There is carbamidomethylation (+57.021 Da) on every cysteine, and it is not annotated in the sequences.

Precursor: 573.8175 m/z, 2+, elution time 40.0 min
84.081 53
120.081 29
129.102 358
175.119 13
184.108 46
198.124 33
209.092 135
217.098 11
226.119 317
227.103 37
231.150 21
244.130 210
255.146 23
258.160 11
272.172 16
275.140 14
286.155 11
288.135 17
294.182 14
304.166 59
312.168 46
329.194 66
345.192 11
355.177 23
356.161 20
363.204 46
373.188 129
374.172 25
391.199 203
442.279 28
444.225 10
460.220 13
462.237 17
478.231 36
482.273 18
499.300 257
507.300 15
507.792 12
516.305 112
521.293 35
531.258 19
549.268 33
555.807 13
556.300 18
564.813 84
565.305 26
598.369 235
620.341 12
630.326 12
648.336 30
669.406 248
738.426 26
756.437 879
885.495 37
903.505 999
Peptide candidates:
1) DKFSAVGLGPR (very strong)
Modified residues: none
Elemental formula: C51H83N15O15
Calculated monoisotopic mass: 1145.6193 Da
Precursor mass error: +1.0 ppm
Bonds covered: 10 of 10
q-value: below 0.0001
From protein: Thylakoid lumenal 29 kDa protein (KIW84_022219, A0A9D4YA34)
Neutral mass: 1145.620 Da
Matched peaks:
84.08 → Imm-K-NH3
120.08 → Imm-F
175.12 → y_1
226.12 → b_2-H2O
227.10 → b_2-NH3
244.13 → b_2
255.15 → y_2-NH3
272.17 → y_2
275.14 → b_5++
312.17 → y_3-NH3
329.19 → y_3
363.20 → a_3
373.19 → b_3-H2O
374.17 → b_3-NH3
391.20 → b_3
442.28 → y_4
460.22 → b_4-H2O
478.23 → b_4
482.27 → y_5-NH3
499.30 → y_5
507.30 → y_10-H2O++
507.79 → y_10-NH3++
516.31 → y_10++
531.26 → b_5-H2O
549.27 → b_5
564.81 → precursor-H2O++
565.31 → precursor-NH3++
598.37 → y_6
620.34 → a_6
630.33 → b_6-H2O
648.34 → b_6
669.41 → y_7
738.43 → y_8-H2O
756.44 → y_8
885.50 → y_9-H2O
903.51 → y_9

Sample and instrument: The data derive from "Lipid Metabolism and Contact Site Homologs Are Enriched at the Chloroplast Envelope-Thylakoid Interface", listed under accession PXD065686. The sample was sourced from Lathyrus oleraceus. The digestion used trypsin. The spectra were recorded on Orbitrap Eclipse.